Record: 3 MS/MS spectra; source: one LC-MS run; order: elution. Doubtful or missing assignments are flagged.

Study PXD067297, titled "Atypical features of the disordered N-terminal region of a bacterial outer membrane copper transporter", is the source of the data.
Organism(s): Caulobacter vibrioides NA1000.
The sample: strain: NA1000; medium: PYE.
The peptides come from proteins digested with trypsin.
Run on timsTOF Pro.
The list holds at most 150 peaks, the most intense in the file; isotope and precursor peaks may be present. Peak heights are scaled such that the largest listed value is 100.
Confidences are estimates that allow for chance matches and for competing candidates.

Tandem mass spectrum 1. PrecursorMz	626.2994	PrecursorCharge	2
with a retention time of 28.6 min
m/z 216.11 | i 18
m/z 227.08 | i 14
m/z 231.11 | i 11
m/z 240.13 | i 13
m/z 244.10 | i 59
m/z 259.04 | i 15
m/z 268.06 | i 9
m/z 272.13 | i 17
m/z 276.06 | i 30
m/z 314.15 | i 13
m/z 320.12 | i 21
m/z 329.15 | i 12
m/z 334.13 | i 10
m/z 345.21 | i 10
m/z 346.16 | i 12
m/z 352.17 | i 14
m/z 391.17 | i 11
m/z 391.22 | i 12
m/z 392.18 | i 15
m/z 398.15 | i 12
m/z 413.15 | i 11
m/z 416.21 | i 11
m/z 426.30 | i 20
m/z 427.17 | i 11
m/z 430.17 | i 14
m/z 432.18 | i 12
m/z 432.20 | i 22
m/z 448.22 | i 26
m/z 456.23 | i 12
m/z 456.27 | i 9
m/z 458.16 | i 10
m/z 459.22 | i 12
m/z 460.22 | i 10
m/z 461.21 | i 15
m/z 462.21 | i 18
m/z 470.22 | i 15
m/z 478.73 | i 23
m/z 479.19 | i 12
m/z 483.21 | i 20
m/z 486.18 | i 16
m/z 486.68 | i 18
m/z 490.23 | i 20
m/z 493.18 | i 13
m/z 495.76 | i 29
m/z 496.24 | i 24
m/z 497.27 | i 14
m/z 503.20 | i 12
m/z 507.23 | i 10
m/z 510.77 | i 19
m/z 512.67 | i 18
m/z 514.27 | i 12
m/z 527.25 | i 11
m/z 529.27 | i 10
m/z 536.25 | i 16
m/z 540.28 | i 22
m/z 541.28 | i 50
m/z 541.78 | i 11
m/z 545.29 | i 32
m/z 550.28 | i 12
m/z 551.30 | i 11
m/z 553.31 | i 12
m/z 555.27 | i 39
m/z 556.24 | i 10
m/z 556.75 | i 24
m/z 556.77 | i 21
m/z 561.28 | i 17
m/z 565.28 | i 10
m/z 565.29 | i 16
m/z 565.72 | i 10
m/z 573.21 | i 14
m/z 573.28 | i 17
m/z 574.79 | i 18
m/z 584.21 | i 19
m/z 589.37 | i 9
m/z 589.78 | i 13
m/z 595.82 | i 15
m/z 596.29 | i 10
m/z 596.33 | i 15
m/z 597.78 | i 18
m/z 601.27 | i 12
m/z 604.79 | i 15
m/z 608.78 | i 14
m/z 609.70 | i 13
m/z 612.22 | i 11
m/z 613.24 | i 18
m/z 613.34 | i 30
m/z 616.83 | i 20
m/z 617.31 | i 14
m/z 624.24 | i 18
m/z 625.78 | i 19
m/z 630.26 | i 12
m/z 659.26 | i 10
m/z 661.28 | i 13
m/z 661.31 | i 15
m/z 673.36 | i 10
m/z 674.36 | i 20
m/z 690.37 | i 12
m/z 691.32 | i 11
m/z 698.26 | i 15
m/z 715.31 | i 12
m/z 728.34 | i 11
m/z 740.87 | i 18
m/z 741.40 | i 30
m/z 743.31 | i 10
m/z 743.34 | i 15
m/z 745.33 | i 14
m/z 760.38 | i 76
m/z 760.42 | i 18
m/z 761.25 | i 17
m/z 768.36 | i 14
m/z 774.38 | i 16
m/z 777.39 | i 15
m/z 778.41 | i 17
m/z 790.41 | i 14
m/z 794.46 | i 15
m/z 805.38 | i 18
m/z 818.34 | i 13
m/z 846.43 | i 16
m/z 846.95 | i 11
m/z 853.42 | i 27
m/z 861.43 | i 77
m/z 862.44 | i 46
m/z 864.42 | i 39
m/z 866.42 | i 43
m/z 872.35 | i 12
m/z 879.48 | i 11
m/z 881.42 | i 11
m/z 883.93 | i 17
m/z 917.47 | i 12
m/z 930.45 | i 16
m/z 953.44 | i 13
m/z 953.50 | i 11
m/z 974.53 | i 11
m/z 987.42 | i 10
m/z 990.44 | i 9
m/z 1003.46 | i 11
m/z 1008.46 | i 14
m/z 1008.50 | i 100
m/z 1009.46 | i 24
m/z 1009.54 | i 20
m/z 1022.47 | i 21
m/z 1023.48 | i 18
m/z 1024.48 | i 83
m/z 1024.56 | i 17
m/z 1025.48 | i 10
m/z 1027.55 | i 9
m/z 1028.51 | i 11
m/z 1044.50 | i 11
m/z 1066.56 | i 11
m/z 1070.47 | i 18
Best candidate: GWFTSQAEPTK (prob. 98%)
Elemental formula: C57H82N14O18
Theoretical neutral mass: 1250.5932 Da
Organism: Caulobacter vibrioides
Peptide ends: one end was not made by the enzyme
Identified fragments: 216.11 is a2; 244.10 is b2; 345.21 is y3; 391.17 is b3; 456.23 is y4-18; 496.24 is y9-17^2+; 545.29 is y5; 597.78 is y10^2+; 617.31 is parent-18^2+; 673.36 is y6; 760.38 is y7; 861.43 is y8; 862.44 is y8 13C; 987.42 is b9-17; 1008.50 is y9

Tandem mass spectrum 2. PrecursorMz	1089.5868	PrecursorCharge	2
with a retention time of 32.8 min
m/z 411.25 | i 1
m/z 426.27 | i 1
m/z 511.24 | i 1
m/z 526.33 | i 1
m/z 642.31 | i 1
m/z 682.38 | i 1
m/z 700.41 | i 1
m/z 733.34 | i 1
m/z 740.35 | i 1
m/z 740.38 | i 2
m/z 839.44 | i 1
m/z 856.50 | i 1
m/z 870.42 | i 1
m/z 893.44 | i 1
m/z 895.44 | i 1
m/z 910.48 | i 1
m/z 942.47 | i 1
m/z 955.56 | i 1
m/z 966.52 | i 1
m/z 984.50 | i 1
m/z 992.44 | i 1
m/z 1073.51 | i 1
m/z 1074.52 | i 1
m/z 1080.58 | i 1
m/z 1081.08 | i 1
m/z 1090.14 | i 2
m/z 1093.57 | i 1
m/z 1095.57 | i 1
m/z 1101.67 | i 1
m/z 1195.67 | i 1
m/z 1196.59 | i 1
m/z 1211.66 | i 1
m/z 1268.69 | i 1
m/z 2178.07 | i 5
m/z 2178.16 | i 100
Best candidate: ALIQGADTLVTQGAVQSNHVR (prob. 60%)
Identified fragments: 411.25 is y3; 426.27 is b4; 740.38 is y6; 839.44 is y7; 910.48 is y8; 1080.58 is parent-18^2+; 1081.08 is parent-18^2+ 13C; 1095.57 is y10; 1211.66 is b12; 1268.69 is b13; 2178.16 is parent

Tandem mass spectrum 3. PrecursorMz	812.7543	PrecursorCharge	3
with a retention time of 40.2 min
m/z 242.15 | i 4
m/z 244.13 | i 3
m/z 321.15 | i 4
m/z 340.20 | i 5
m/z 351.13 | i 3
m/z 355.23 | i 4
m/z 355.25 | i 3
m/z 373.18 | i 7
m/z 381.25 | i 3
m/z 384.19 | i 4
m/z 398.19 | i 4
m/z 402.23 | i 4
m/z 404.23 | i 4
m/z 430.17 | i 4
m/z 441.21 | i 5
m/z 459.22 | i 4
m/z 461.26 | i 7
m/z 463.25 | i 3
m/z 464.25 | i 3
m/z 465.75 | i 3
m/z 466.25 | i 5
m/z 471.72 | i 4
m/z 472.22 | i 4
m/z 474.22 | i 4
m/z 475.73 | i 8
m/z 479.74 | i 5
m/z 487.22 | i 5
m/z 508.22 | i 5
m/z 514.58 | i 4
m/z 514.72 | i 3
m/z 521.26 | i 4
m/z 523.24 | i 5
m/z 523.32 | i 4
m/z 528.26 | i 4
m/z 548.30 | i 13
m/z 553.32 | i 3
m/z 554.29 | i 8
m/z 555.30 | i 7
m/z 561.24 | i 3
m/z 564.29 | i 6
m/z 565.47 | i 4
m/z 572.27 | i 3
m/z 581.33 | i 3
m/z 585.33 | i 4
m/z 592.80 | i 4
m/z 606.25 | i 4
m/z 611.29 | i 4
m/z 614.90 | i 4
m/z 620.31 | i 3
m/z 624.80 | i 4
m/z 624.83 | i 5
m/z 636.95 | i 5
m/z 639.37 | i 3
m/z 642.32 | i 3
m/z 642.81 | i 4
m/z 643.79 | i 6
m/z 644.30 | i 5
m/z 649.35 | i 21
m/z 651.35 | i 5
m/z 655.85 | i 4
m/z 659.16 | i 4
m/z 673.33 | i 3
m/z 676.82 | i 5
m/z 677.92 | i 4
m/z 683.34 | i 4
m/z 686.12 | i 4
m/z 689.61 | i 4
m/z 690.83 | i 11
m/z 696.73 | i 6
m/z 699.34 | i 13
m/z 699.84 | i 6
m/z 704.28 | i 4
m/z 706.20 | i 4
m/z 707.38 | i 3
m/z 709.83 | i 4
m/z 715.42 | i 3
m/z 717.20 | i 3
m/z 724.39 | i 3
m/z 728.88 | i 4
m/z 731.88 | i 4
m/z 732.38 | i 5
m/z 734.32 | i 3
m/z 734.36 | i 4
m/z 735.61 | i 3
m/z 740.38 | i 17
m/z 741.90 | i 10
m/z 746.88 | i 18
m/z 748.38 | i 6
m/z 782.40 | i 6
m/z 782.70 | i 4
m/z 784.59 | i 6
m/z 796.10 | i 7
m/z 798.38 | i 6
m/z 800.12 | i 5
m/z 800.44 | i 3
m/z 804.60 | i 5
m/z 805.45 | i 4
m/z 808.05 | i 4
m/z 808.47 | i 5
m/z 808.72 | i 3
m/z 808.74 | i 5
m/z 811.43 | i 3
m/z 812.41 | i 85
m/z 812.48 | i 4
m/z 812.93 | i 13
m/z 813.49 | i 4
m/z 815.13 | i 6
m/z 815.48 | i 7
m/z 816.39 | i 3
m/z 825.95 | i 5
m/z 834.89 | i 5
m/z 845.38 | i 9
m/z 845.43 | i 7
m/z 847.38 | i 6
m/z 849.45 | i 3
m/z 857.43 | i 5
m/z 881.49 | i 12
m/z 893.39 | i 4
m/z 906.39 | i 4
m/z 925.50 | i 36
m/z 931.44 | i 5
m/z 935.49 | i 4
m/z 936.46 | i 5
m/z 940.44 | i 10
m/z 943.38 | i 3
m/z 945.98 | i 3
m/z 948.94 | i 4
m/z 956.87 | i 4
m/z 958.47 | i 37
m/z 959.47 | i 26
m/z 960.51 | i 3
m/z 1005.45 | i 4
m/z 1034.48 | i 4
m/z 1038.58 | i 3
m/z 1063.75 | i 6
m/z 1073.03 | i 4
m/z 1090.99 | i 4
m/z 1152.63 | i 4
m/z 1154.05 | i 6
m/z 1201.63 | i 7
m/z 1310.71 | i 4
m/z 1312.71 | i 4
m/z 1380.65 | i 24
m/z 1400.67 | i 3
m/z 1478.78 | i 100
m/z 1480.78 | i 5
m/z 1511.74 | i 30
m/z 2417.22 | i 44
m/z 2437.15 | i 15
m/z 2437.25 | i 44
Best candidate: EKN(deam)C(cam)AALGIPAGTNIIYTSSVAGK (prob. 85%)
Elemental formula: C105H174N28O36S
Theoretical neutral mass: 2435.2366 Da
Organism: Caulobacter vibrioides
Identified fragments: 242.15 is int(ALG); 373.18 is b3; 398.19 is y8-17^2+; 441.21 is int(PAGTN); 461.26 is y5; 463.25 is y9^2+; 479.74 is b9^2+; 528.26 is b10^2+; 548.30 is y6; 642.81 is b13^2+; 649.35 is y7; 655.85 is y13^2+; 690.83 is b14-18^2+; 845.38 is b8; 881.49 is y18^2+; 925.50 is y9; 936.46 is b18-17^2+; 940.44 is b9-18; 958.47 is b9; 959.47 is b9 13C; 1038.58 is y10; 1073.03 is b21-17^2+; 1152.63 is y11; 1310.71 is y13; 1380.65 is b14-18; 1478.78 is y15; 1511.74 is b15